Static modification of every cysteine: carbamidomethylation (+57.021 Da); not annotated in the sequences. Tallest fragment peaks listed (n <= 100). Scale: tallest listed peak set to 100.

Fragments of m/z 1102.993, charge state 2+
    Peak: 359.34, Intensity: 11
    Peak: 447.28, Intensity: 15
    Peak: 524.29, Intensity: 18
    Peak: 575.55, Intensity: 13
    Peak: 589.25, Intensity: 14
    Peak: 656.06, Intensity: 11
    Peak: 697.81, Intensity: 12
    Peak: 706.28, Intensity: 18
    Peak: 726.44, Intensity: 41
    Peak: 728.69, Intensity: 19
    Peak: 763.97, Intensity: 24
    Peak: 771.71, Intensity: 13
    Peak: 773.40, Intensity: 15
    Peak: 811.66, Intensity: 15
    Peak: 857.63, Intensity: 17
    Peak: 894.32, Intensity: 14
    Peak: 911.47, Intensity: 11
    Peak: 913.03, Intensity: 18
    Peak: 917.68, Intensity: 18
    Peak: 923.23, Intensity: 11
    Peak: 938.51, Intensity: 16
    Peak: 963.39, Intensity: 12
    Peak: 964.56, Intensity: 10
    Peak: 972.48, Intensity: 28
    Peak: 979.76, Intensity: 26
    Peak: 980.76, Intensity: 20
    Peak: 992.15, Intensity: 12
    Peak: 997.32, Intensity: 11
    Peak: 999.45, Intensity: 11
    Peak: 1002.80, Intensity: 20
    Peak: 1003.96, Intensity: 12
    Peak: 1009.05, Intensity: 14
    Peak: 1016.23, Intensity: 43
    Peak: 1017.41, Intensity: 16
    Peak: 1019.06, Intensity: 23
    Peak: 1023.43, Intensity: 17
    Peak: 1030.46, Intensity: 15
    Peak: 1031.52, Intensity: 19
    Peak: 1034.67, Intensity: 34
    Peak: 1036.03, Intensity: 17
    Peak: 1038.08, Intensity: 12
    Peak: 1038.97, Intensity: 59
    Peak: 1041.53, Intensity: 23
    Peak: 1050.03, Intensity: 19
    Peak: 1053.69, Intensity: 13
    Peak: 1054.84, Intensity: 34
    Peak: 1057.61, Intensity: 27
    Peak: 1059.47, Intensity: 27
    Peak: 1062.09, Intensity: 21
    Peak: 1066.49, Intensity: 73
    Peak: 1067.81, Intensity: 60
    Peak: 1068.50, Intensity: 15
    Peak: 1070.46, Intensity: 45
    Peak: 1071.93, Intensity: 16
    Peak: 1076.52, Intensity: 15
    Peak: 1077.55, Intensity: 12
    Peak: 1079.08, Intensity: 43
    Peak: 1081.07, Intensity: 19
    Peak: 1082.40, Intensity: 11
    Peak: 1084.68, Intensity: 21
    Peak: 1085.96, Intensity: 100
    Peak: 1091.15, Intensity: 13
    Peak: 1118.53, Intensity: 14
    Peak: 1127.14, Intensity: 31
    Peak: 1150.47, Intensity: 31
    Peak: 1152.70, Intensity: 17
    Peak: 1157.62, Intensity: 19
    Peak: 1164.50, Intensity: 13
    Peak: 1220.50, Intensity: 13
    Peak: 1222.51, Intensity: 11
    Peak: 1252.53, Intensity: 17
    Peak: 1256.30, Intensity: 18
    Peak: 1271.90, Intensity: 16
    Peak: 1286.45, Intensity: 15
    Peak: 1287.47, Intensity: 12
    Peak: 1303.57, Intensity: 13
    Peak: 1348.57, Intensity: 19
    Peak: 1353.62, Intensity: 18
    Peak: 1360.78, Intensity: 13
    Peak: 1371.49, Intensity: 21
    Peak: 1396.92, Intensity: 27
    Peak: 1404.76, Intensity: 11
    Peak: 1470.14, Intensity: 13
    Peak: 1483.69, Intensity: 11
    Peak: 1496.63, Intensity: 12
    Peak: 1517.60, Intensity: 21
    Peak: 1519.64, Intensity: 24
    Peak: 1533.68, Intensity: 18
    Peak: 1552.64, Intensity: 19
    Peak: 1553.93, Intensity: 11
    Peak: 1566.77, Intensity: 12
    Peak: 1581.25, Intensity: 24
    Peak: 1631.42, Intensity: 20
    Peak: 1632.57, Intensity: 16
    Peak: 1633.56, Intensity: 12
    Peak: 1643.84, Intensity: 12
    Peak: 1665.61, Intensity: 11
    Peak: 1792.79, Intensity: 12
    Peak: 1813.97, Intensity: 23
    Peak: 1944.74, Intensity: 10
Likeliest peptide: VVYLVNSGSEANDMAMM[Oxidation]MAR (0.55); else VVYLVNSGSEANDMAMMM[Oxidation]AR (0.35); else VVYLVNSGSEANDMAM[Oxidation]MMAR (0.10)
Protein's organism: Ceratopteris richardii
Observed mass: 2203.971 Da
Peaks accounted for under the best match:
- y4, 524.29
- y6, 726.44
- y8, 972.48
- y10, 1157.62
- y11, 1286.45
- y14, 1517.60
- y19^2, 1053.69
- b13, 1348.57
- y9-18, 1068.50
- b10-17, 1031.52
- b15-17, 1533.68
- a4, 447.28
- y11 13C, 1287.47

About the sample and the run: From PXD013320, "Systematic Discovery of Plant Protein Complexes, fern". Sample from Ceratopteris richardii. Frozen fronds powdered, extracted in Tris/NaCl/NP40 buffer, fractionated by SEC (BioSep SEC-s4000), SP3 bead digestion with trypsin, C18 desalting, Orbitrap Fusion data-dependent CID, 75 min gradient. Recorded for this sample: run type: fraction series; material: frond extract; extract: native extract, size exclusion chromatography. The digesting enzyme was trypsin. For these measurements the instrument was Orbitrap Fusion. Fragment masses are of low resolution, good to about 0.5 m/z.